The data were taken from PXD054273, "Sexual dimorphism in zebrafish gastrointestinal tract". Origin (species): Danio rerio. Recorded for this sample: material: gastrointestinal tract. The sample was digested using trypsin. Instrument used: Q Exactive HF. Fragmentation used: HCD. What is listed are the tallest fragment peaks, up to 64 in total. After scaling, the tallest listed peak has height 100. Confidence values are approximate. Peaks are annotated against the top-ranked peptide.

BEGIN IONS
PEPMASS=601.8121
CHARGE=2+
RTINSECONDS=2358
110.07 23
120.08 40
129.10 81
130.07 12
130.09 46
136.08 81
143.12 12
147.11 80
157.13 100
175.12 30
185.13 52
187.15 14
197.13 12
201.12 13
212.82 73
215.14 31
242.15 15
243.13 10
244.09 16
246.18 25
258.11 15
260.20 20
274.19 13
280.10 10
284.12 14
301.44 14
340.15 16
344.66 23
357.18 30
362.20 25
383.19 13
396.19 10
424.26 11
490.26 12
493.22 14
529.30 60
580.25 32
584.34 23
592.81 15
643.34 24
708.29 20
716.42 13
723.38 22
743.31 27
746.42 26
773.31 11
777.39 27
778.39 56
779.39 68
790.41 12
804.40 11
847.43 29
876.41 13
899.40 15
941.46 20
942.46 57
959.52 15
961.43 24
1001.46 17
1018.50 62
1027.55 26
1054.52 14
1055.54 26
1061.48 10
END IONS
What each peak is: 120.08: imm(F), 129.10: y_1-H2O, 130.09: y_1-NH3, 147.11: y_1, 157.13: a_2, 185.13: b_2, 242.15: b_3, 246.18: y_2, 284.12: int PAD, 383.19: int PADV, 396.19: b_5-NH3, 529.30: y_5, 592.81: p-H2O++, 643.34: y_6, 790.41: y_7, 847.43: y_8, 1018.50: y_10
Top hit: ALGNGFNPADVK (almost certain)
Modifications: none | Molecular formula: C53H83N15O17 | Precursor mass error: +0.4 ppm | Bond coverage: 8 of 11 | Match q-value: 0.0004 | Observed mass: 1201.610 Da | Order not shown by the fragments: A1-L2, P8-D10